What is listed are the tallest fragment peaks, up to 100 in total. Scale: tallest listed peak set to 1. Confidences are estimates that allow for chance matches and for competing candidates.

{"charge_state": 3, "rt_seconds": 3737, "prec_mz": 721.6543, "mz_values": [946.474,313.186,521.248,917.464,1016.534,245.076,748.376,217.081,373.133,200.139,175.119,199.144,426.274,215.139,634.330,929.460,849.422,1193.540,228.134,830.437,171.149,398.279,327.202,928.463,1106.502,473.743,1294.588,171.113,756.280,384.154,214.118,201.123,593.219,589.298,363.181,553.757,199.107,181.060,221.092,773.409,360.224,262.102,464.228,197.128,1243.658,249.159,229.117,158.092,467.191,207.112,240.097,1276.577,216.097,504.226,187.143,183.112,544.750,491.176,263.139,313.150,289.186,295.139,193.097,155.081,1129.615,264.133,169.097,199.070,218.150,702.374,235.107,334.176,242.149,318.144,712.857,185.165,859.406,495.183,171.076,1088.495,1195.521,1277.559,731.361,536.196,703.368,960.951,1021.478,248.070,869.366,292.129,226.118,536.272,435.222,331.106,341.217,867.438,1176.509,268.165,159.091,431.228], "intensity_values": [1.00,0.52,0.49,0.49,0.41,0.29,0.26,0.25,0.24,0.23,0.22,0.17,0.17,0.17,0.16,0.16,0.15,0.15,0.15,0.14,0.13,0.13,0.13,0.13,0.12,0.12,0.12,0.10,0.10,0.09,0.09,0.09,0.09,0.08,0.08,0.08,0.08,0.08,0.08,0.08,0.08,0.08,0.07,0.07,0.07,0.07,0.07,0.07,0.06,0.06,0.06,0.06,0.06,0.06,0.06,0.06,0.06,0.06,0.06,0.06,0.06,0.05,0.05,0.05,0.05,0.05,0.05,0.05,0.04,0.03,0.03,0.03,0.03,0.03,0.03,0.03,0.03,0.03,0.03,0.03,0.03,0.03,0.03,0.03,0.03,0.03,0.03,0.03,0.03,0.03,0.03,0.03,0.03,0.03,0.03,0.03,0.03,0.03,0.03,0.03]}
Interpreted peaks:
175.12: y1 +R
363.18: y3 +GM
464.23: y4 +T
521.25: y5 +G
634.33: y6 +L
748.38: y7 +N
849.42: y8 +T
946.47: y9 +P
473.74: y9++
1106.50: y10 +C[Carbamidomethyl]
553.76: y10++
1193.54: y11 +S
1294.59: y12 +T
245.08: b2 +DE
373.13: b3 +Q
536.20: b4 +Y
593.22: b5 +G
756.28: b6 +Y
869.37: b7 +I
158.09: y1-NH3
504.23: y5-NH3
928.46: y9-H2O
1088.50: y10-H2O
544.75: y10-H2O++
1176.51: y11-NH3
1276.58: y12-H2O
1277.56: y12-NH3
217.08: a2
171.11: internal-LG
187.14: internal-IT-CO
193.10: internal-YG-CO
197.13: internal-IT-H2O
199.11: internal-PT
200.14: internal-NL-CO
215.14: internal-IT
216.10: internal-TN
221.09: internal-YG
228.13: internal-NL
248.07: internal-SC[Carbamidomethyl]
264.13: internal-QY-CO
292.13: internal-QY
295.14: internal-PTN-H2O
313.15: internal-PTN
334.18: internal-GYI
384.15: internal-YGY
435.22: internal-GYIT
Shortlist:
#1 DEQYGYITSC[Carbamidomethyl]PTNLGTGMR: 0.99
Mods: carbamidomethylation on C10
Formula: C90H139N25O33S2
Theoretical neutral mass: 2161.9409 Da
Precursor error: +0.1 ppm
Bond coverage: 16 of 18
Observed mass: 2161.941 Da
Residues the ladder does not order: D1-E2, G17-M18

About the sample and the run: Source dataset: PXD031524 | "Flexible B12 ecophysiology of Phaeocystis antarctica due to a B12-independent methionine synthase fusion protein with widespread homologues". Biological source: Phaeocystis antarctica. The digest was prepared with trypsin. Spectra were acquired on Q Exactive.